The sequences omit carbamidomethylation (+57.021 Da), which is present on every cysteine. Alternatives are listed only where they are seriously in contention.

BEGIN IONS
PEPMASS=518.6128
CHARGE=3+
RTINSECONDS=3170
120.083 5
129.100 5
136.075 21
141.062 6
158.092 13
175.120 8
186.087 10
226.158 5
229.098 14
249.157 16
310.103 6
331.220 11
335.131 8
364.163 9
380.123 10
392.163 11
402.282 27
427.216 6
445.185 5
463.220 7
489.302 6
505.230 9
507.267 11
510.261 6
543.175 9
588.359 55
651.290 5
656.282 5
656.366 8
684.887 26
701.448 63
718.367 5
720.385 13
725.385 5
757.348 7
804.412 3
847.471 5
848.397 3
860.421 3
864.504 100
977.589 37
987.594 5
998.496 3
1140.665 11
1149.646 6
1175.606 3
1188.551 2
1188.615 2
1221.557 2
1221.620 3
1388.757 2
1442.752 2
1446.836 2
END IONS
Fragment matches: {"175.120": "y1", "402.282": "y3", "588.359": "y4", "701.448": "y5", "864.504": "y6", "977.589": "y7", "489.302": "y7^2+", "1140.665": "y8", "656.366": "y10^2+", "684.887": "y11^2+", "720.385": "y12^2+", "186.087": "b2", "847.471": "y6-17", "158.092": "a2", "136.075": "imm(Y)"}
Putative peptide: NAGGNYIYLWVKR - 0.99
Molecular formula: C73H108N20O18
Share of listed intensity explained: 64%
Cleavages seen: 10 of 12
Protein match: Uncharacterized protein LOC109053368 (LOC109053368, A0A9Q9V020)
Organism: Cyprinus carpio
Neutral mass: 1552.817 Da
Order not fixed by the main ion series: G4-N5, V11-K12

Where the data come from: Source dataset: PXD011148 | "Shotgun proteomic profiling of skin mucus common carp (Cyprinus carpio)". Taxon: Cyprinus carpio. Conditions of this sample: material: skin mucus; treatment: non-exposed control; group: non-exposed control. The digestion used trypsin. For these measurements the instrument was TripleTOF 5600.